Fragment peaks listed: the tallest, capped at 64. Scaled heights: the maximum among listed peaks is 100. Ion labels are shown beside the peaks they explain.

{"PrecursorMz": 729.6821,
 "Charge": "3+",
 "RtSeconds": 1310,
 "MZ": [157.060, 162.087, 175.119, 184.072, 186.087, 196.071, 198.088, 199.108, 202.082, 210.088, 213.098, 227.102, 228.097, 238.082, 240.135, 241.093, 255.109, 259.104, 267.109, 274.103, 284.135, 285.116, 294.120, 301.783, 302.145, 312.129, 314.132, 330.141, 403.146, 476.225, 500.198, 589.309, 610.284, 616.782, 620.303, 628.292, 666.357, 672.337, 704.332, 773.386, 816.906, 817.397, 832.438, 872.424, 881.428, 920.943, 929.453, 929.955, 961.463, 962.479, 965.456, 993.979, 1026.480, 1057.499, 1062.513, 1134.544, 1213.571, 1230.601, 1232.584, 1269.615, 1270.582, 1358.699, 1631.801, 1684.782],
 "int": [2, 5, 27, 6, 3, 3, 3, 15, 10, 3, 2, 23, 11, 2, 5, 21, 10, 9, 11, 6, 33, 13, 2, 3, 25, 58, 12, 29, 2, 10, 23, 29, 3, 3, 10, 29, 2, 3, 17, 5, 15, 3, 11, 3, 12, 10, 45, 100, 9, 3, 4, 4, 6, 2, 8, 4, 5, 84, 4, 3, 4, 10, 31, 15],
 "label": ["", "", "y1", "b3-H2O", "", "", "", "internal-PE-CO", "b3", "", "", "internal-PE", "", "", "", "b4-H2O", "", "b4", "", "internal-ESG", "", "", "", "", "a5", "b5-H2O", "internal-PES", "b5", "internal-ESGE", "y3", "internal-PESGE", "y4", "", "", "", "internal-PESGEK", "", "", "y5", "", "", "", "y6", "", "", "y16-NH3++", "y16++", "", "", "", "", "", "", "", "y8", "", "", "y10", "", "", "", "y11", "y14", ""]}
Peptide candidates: {"GGSGAPESGEKPATEKDIWDR": 0.99}
Modified residues: none; Formula: C92H143N27O35; Organism: Sordaria macrospora; Precursor neutral mass: 2186.024 Da; Residues whose order the peaks leave open: G1-S3, P6-E7, S8-E10, P12-A13, T14-E15, W19-D20

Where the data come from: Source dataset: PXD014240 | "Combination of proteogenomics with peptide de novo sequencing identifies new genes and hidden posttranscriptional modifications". Sampled organism(s): Sordaria macrospora. Experimental condition: strain: R19027 (wild type); genotype: wild type; genome: PRJNA391581; material: mycelium; time: 7 days; medium: BMM liquid medium; method: trypsin digestion, pH 8. Digestion protease: trypsin.